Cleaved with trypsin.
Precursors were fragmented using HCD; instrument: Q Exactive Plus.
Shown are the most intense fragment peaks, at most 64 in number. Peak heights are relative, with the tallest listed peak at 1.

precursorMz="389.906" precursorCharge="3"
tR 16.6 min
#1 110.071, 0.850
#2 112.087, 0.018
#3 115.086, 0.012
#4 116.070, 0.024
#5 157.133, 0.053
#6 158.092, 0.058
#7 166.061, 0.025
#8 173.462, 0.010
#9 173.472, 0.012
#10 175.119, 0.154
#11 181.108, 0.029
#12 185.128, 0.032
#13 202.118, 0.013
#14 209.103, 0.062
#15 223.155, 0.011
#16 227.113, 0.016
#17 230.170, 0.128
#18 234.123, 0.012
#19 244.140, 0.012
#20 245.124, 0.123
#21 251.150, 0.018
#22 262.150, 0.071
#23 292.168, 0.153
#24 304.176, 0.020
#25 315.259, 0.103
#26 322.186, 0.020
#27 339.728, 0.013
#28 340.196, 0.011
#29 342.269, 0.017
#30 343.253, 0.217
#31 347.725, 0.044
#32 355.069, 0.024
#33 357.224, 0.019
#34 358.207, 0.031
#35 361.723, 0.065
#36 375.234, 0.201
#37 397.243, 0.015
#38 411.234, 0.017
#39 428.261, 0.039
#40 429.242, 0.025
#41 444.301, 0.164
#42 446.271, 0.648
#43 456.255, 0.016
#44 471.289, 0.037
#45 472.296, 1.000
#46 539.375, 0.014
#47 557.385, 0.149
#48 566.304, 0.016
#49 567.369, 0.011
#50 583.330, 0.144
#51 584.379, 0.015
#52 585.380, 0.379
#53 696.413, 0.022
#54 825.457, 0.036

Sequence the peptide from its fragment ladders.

The precursor has m/z 389.906 and charge 3+, which gives a neutral mass of 1166.696 Da.

Reading from the C-terminal end, the y series starts at water plus a proton (19.018):
y1 175.119: +156.101 = R
y2 262.150: +87.031 = S
y3 375.234: +113.084 = L/I
y4 446.271: +71.037 = A
y5 583.330: +137.059 = H
y6 696.413: +113.083 = L/I
y7 825.457: +129.044 = E
MH+ minus the last y ion: 342.25 = L/I with the terminal +229.16

The b-ion series, read from the N-terminus, with a start of 1.007 (one proton):
b1 343.253: +342.246 = L/I with the terminal +229.16
b2 472.296: +129.043 = E
b3 585.380: +113.084 = L/I

matched_peptide = (tmt)-IEIHALSR; calculated_mass = 1166.697 Da. The mass differences alone cannot distinguish L from I.

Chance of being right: 0.99
Fragment assignments:
472.296 b2
110.071 imm. H
446.271 y4
585.380 b3
343.253 b1
375.234 y3
444.301 a2
175.119 y1
292.168 y5^2
557.385 a3
583.330 y5
230.170 intact tag
245.124 y2-17
315.259 a1
262.150 y2
361.723 b4^2
209.103 int(HA)
158.092 y1-17
157.133 int(AL-28)
428.261 y4-18
825.457 y7
185.128 int(AL)
358.207 y3-17
181.108 int(HA-28)
429.242 y4-17
696.413 y6
322.186 int(IHA)
357.224 y3-18
112.087 imm. R-17
251.150 int(IH)
566.304 y5-17
397.243 b5^2
244.140 y2-18
223.155 int(IH-28)
567.369 b3-18
340.196 y6-17^2